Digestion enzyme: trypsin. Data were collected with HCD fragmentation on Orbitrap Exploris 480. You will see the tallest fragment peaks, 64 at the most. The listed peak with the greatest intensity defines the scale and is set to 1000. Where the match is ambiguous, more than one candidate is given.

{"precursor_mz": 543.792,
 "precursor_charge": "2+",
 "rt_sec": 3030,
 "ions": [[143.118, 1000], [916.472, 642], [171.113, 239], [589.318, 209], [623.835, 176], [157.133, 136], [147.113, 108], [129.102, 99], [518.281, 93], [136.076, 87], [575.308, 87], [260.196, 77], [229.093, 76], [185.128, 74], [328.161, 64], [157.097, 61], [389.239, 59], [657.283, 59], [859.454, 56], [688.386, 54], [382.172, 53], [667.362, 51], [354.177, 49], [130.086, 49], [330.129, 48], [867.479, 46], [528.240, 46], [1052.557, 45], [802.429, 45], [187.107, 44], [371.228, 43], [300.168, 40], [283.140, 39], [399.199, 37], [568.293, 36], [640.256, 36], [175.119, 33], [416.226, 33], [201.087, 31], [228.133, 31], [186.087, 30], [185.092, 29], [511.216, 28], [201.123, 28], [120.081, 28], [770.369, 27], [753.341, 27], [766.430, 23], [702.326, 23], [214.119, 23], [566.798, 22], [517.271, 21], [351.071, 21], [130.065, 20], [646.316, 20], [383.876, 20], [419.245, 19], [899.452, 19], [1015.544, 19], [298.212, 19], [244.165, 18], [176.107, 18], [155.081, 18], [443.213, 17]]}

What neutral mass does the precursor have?
Take the m/z, subtract 1.00728, multiply what remains by 2, and you get 1085.569 Da.

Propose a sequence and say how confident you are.
AVGGNVAEELK - 99%

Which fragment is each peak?
129.102 is y1-18 | 130.086 is y1-17 | 143.118 is a2 | 147.113 is y1 | 157.097 is internal VG | 171.113 is b2 | 201.087 is internal AE | 214.119 is internal NV | 228.133 is b3 | 229.093 is internal GGN | 260.196 is y2 | 328.161 is internal VGGN | 330.129 is internal AEE | 371.228 is y3-18 | 382.172 is b5-17 | 389.239 is y3 | 399.199 is b5 | 443.213 is internal AEEL | 518.281 is y4 | 589.318 is y5 | 688.386 is y6 | 802.429 is y7 | 859.454 is y8 | 899.452 is y9-17 | 916.472 is y9 | 1015.544 is y10

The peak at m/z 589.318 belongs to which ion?
The peak at m/z 589.318 is y5: the last 5 residues (AEELK), charge 1+.

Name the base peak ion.
At m/z 143.118: a2, corresponding to the first 2 residues (AV), charge 1+, minus CO.

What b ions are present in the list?
b2, b3 and b5.